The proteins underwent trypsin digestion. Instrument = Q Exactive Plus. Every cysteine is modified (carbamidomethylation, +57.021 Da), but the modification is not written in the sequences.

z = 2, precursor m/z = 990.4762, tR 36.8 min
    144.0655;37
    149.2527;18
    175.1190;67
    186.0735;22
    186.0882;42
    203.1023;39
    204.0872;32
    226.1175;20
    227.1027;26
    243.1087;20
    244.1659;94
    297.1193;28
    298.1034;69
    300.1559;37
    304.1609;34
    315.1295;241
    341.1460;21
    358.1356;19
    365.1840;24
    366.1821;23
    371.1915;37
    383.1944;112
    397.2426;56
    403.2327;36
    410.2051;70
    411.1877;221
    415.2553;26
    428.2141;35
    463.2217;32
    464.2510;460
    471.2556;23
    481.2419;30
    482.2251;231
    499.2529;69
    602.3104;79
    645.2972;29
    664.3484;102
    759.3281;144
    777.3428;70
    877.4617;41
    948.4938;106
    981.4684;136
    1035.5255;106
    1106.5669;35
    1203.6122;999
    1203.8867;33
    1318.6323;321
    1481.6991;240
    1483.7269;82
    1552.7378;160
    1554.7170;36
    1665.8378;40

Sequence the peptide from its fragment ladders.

The precursor's neutral mass is 1978.938 Da, given m/z 990.4762 and charge 2+.

From a start of water plus a proton (19.018), the y ions read from the C-terminal end:
y1 175.1190: +156.1012 = R
y2 304.1609: +129.0419 = E
y3 403.2327: +99.0718 = V
y5 664.3484: +261.1157 = a gap that fits F + N (order open)
y7 877.4617: +213.1133 = a gap that fits G + R, or N + V (order open)
y8 948.4938: +71.0321 = A
y9 1035.5255: +87.0317 = S
y10 1106.5669: +71.0414 = A
y11 1203.6122: +97.0453 = P
y12 1318.6323: +115.0201 = D
y13 1481.6991: +163.0668 = Y
y14 1552.7378: +71.0387 = A
y15 1665.8378: +113.1000 = L/I
Step from the last y ion to MH+: 314.11 = an unresolved gap

b series, reading in from the N-terminus, initial value a proton (1.007):
b2 186.0882: +185.0809 = a gap that fits A + N, or G + Q (order open)
b3 315.1295: +129.0413 = E
b4 428.2141: +113.0846 = L/I
b5 499.2529: +71.0388 = A
b7 777.3428: +278.0899 = a gap that fits D + Y, or F + M, or M + M(+15.99) (order open)

What the steps support is [185.0809 Da]ELAYDPASA[213.1133 Da][261.1157 Da]VER; they leave the rest open. L = Leu or Ile.

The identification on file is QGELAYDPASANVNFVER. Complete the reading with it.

QG accounts for the 185.0809 gap (calc. 185.080).
NV accounts for the 213.1133 gap (calc. 213.111).
NF accounts for the 261.1157 gap (calc. 261.111).
Total: 1978.938 Da calculated, 1978.938 Da from the precursor.

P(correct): 99%
Fragment matches: 175.1190 y1; 186.0882 b2; 297.1193 b3-H2O; 298.1034 b3-NH3; 300.1559 internal-GEL; 304.1609 y2; 315.1295 b3; 371.1915 internal-GELA; 403.2327 y3; 410.2051 b4-H2O; 411.1877 b4-NH3; 428.2141 b4; 463.2217 internal-LAYD; 471.2556 a5; 481.2419 b5-H2O; 482.2251 b5-NH3; 499.2529 b5; 602.3104 y11²⁺; 645.2972 b6-NH3; 664.3484 y5; 759.3281 b7-H2O; 777.3428 b7; 877.4617 y7; 948.4938 y8; 981.4684 p-H2O²⁺; 1035.5255 y9; 1106.5669 y10; 1203.6122 y11; 1318.6323 y12; 1481.6991 y13; 1552.7378 y14; 1665.8378 y15